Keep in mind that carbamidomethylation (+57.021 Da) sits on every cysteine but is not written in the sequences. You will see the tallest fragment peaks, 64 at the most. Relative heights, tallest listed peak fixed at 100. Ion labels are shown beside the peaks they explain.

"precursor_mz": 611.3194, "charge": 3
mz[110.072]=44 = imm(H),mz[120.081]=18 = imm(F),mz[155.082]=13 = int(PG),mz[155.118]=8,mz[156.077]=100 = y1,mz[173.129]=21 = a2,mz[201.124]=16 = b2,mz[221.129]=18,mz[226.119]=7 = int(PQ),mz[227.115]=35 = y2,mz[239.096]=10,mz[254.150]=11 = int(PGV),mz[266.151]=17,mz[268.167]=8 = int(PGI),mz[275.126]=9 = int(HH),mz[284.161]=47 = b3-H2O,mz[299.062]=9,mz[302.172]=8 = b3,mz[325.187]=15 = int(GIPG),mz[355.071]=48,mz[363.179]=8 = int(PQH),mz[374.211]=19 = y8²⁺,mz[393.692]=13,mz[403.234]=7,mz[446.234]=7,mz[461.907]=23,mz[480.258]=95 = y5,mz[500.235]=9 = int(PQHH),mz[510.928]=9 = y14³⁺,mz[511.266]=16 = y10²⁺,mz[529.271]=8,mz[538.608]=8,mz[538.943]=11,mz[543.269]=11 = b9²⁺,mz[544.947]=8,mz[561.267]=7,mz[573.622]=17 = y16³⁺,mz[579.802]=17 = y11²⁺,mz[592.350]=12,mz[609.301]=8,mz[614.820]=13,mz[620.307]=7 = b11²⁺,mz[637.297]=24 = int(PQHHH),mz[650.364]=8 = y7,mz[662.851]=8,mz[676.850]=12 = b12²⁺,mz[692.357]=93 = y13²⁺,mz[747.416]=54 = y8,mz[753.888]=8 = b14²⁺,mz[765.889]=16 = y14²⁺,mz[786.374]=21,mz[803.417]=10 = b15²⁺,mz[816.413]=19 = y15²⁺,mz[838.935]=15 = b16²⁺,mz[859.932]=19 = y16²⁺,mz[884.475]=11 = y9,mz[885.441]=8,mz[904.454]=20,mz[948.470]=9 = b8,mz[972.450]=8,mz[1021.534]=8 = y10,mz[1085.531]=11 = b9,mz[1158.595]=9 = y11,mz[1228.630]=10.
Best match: LSTFPQHHHPGIPGVAH, near certain, 99%
PTMs: none
Calculated monoisotopic mass: 1830.9278 Da
Error: +4.7 ppm
Matched intensity: 74%
Protein: Nuclear factor 1 B-type (NFIB, O00712)
Taxon: Homo sapiens
Neutral mass: 1830.936 Da
Stretches of unproven order: P5-Q6, P13-G14

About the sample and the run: The sample derives from Homo sapiens. Fragment ions were generated by HCD.